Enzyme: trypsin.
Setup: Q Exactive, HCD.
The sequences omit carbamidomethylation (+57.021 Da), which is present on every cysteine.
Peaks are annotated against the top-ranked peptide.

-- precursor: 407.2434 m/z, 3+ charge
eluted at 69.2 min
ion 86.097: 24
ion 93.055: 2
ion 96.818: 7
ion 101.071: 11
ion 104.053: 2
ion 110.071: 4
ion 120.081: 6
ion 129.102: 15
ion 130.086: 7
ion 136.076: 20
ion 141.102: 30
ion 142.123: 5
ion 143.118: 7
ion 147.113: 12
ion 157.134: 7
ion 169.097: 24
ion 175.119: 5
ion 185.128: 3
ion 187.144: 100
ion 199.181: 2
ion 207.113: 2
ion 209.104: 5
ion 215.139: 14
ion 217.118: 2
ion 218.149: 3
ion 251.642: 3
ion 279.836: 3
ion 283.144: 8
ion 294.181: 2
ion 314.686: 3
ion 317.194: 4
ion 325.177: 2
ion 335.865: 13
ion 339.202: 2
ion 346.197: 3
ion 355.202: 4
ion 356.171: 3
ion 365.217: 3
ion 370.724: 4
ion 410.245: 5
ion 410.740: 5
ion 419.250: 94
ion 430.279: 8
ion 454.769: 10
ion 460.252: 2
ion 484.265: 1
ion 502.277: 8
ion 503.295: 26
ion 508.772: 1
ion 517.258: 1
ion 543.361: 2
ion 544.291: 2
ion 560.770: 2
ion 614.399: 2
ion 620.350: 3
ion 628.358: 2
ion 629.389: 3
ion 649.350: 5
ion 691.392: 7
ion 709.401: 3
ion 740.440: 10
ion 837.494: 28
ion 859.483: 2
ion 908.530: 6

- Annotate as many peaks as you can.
  147.113: y1, 218.149: y2, 740.440: y7, 370.724: y7++, 837.494: y8, 419.250: y8++, 908.530: y9, 454.769: y9++, 503.295: y10++, 335.865: y10+++, 215.139: b2, 129.102: y1-H2O, 130.086: y1-NH3, 410.245: y8-H2O++, 410.740: y8-NH3++, 294.181: b3-H2O, 365.217: b4-H2O, 187.144: a2, 141.102: int(PA-CO), 169.097: int(PA), 620.350: int(PPRPTA), 86.097: immonium L/I

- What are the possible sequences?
  TIPAPPRPTAAK
Reliability: firm